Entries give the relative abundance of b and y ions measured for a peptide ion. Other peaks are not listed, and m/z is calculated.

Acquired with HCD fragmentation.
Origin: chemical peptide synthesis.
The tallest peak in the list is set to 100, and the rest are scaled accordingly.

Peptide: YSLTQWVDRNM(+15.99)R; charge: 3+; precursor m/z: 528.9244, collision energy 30
175.119 : 4 <y1>; 251.103 : 19 <b2>; 296.653 : 6 <y4^2+>; 403.701 : 4 <y6^2+>; 465.234 : 4 <b4>; 496.740 : 11 <y7^2+>
560.769 : 15 <y8^2+>; 592.298 : 6 <y4>; 593.293 : 2 <b5>; 611.293 : 58 <y9^2+>; 667.835 : 86 <y10^2+>; 711.351 : 100 <y11^2+>

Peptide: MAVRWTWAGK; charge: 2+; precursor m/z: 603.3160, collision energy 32
147.113 : 41 <y1>; 203.085 : 16 <b2>; 204.134 : 100 <y2>; 275.171 : 47 <y3>; 302.153 : 3 <b3>; 373.194 : 2 <b6^2+>
452.743 : 5 <y7^2+>; 458.254 : 14 <b4>; 461.251 : 15 <y4>; 466.234 : 7 <b7^2+>; 501.753 : 2 <b8^2+>; 502.277 : 6 <y8^2+>
537.796 : 9 <y9^2+>; 562.298 : 6 <y5>; 644.334 : 6 <b5>; 745.381 : 30 <b6>; 748.378 : 7 <y6>; 904.479 : 13 <y7>
931.461 : 35 <b7>; 1002.498 : 58 <b8>; 1059.519 : 35 <b9>; 1074.584 : 8 <y9>

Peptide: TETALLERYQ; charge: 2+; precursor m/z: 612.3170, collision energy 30
147.076 : 12 <y1>; 231.098 : 87 <b2>; 310.140 : 9 <y2>; 332.145 : 28 <b3>; 403.182 : 19 <b4>; 411.229 : 6 <y6^2+>
457.751 : 2 <b8^2+>; 466.241 : 22 <y3>; 497.272 : 2 <y8^2+>; 516.266 : 10 <b5>; 595.283 : 69 <y4>; 629.350 : 2 <b6>
708.367 : 100 <y5>; 821.452 : 72 <y6>; 892.489 : 43 <y7>; 914.494 : 8 <b8>; 993.536 : 72 <y8>; 1077.557 : 4 <b9>
1122.579 : 1 <y9>

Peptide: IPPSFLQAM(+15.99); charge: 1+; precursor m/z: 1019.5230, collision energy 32
166.053 : 8 <y1>; 211.144 : 27 <b2>; 237.090 : 14 <y2>; 308.197 : 4 <b3>; 365.149 : 9 <y3>; 395.229 : 5 <b4>
478.233 : 9 <y4>; 542.297 : 86 <b5>; 625.301 : 4 <y5>; 655.381 : 40 <b6>; 783.440 : 35 <b7>; 809.386 : 20 <y7>
854.477 : 33 <b8>; 906.439 : 100 <y8>

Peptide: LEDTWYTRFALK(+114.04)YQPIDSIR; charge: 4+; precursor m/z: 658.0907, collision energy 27
243.134 : 30 <b2>; 350.703 : 18 <y6^2+>; 358.161 : 6 <b3>; 375.235 : 5 <y3>; 459.209 : 4 <b4>; 490.262 : 12 <y4>
533.254 : 2 <b8^2+>; 546.947 : 1 <b12^3+>; 601.302 : 2 <b13^3+>; 603.346 : 5 <y5>; 606.788 : 1 <b9^2+>; 608.004 : 1 <y14^3+>
617.333 : 5 <y9^2+>; 642.306 : 3 <b10^2+>; 643.988 : 2 <b14^3+>; 662.358 : 2 <y15^3+>; 673.875 : 3 <y10^2+>; 698.848 : 8 <b11^2+>
700.399 : 100 <y6>; 724.385 : 4 <y16^3+>; 758.067 : 3 <y17^3+>; 796.410 : 19 <y18^3+>; 819.917 : 3 <b12^2+>; 828.457 : 13 <y7>
839.424 : 9 <y19^3+>; 860.978 : 2 <y13^2+>; 911.502 : 6 <y14^2+>; 965.478 : 3 <b14^2+>; 991.521 : 13 <y8>; 993.034 : 9 <y15^2+>
1086.073 : 3 <y16^2+>; 1171.576 : 2 <b18^2+>; 1233.659 : 2 <y9>; 1283.605 : 5 <b10>; 1396.690 : 3 <b11>

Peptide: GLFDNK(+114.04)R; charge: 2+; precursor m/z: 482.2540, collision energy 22
171.113 : 17 <b2>; 175.119 : 3 <y1>; 318.181 : 6 <b3>; 397.201 : 100 <y5^2+>; 417.257 : 3 <y2>; 433.208 : 3 <b4>
453.743 : 16 <y6^2+>; 531.300 : 12 <y3>; 646.327 : 32 <y4>; 789.389 : 1 <b6>; 793.395 : 43 <y5>

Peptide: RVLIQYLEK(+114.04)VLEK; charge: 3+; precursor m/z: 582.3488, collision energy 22
147.113 : 35 <y1>; 276.155 : 32 <y2>; 305.705 : 49 <b5^2+>; 369.261 : 22 <b3>; 387.237 : 35 <b6^2+>; 389.239 : 23 <y3>
443.779 : 27 <b7^2+>; 482.345 : 35 <b4>; 486.790 : 30 <y7^2+>; 488.308 : 19 <y4>; 568.322 : 26 <y8^2+>; 610.404 : 82 <b5>
629.369 : 26 <b9^2+>; 678.904 : 21 <b10^2+>; 730.446 : 40 <y5>; 735.446 : 49 <b11^2+>; 773.467 : 100 <b6>; 799.967 : 50 <b12^2+>
859.488 : 91 <y6>; 886.551 : 35 <b7>; 972.572 : 42 <y7>; 1015.594 : 21 <b8>